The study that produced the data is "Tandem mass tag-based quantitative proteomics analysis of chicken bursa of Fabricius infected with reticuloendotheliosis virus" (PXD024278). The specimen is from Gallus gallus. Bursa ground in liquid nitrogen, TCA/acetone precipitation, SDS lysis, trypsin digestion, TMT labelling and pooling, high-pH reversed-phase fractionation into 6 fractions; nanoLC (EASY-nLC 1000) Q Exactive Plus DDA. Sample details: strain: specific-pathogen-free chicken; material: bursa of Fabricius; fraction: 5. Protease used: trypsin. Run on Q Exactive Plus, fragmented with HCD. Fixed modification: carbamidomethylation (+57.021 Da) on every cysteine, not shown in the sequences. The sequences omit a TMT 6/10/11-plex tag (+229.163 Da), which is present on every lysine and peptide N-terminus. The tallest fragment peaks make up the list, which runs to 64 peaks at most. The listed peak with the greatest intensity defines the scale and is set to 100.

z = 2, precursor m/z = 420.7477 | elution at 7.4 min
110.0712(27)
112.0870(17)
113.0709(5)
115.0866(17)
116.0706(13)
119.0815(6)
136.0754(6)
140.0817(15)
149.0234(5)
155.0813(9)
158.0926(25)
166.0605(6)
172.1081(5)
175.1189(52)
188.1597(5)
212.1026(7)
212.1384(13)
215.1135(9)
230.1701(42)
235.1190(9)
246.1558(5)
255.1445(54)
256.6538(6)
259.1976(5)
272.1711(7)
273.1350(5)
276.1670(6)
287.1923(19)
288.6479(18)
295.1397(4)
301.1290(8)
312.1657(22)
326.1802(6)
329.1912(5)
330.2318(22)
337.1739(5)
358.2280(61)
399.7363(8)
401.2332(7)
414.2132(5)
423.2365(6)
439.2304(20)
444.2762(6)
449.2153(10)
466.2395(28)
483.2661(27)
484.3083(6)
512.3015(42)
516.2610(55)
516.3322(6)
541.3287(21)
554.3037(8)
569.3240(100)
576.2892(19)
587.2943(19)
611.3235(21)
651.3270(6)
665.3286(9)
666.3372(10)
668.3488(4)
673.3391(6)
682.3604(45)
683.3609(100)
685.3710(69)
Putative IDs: {"GAPGGPR": "fairly high"}
Modifications: only the fixed ones
Elemental formula: C33[13C]4H62N11[15N]O10
Calculated monoisotopic mass: 839.4816 Da
Share of listed intensity explained: 47%
Bond coverage: 5 of 6
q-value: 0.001
Observed mass: 839.481 Da
Ions assigned: [(112.0870, "R-NH3 immonium"), (158.0926, "y1-NH3"), (175.1189, "y1"), (212.1026, "int. PGG"), (230.1701, "intact tag"), (255.1445, "y2-NH3"), (259.1976, "a1"), (272.1711, "y2"), (287.1923, "b1"), (312.1657, "y3-NH3"), (329.1912, "y3"), (330.2318, "a2"), (358.2280, "b2"), (466.2395, "y5-NH3"), (483.2661, "y5"), (484.3083, "a4"), (512.3015, "b4"), (541.3287, "a5"), (554.3037, "y6"), (569.3240, "b5")]